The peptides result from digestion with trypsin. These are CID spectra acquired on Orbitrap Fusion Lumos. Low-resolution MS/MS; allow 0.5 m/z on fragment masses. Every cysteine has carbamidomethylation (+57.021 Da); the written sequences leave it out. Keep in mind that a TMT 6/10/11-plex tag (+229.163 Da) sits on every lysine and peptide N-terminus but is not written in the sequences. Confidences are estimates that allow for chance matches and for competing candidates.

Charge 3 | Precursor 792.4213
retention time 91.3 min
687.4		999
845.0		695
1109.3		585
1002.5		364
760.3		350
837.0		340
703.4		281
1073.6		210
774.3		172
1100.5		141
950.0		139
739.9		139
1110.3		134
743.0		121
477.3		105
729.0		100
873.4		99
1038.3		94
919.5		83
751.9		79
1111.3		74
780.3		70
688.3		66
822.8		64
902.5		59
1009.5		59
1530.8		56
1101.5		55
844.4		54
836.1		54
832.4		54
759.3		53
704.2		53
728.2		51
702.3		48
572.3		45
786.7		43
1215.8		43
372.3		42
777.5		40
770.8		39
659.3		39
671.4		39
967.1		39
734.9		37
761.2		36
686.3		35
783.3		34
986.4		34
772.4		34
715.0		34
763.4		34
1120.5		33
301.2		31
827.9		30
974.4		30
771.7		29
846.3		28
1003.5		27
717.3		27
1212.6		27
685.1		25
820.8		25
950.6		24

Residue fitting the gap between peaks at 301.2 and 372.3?
Observed difference: 71.1. Matching residue: alanine (A). Residue mass: 71.0.

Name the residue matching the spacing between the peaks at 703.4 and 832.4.
The peaks are 129.0 apart, matching glutamate (E) with residue mass 129.0.

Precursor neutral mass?
2374.242 Da, which is the difference m/z − 1.00728 multiplied by 3.

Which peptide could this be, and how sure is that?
{"AAAEDGEEPKSEPETK": "secure, 99%"}

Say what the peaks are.
- y2+, 477.3
- y4+, 703.4
- y5+, 832.4
- y6+, 919.5
- y9++, 751.9
- y11++, 845.0
- y13++, 967.1
- y15++, 1038.3
- b1+, 301.2
- b2+, 372.3
- b4+, 572.3
- b7+, 873.4
- b10++, 729.0
- b11++, 772.4
- b12++, 837.0
- b14++, 950.0
- y9-H2O++, 743.0
- b11-H2O++, 763.4
- b12-H2O++, 827.9
- a5+, 659.3
- b5+ or y8++, 687.4
- y14++ or b8+, 1002.5
- y4+ 13C, 704.2

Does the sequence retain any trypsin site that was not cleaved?
The peptide has 1, after K10.

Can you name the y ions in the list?
y2, y4, y5, y6, y9, y11, y13 and y15.

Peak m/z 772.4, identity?
The peak at m/z 772.4 comes from b11++, that is, the first 11 residues (AAAEDGEEPKS), charge 2+.